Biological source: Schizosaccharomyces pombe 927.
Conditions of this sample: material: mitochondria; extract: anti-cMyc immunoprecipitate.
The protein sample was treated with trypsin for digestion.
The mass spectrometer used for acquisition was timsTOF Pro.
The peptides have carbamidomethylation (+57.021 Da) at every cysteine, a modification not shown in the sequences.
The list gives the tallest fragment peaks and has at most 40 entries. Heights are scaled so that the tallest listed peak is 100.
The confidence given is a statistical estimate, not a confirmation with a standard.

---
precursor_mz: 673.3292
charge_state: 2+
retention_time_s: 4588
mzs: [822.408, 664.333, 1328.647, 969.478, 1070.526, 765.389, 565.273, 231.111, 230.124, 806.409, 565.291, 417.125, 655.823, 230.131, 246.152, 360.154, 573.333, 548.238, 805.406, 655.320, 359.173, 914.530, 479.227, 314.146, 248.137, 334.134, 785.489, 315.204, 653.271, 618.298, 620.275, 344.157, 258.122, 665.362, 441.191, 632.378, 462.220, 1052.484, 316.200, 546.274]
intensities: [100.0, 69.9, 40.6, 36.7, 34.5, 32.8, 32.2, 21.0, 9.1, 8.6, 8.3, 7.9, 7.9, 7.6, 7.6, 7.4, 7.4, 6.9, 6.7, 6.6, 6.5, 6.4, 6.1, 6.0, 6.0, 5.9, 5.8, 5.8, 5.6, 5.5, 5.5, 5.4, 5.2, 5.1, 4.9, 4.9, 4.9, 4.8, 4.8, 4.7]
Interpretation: QFTFGTVGFDAR, probability 99%
Mods: none | Calculated monoisotopic mass: 1344.6463 Da | Intensity explained: 60% | Cleavages seen: 7 of 11 | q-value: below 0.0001 | Taxon: Schizosaccharomyces pombe
Identified fragments:
822.408 y8
664.333 y6
969.478 y9
1070.526 y10
765.389 y7
565.273 y5
246.152 y2
360.154 b3-NH3
359.173 b3-H2O
248.137 a2
344.157 y3-NH3
258.122 b2-H2O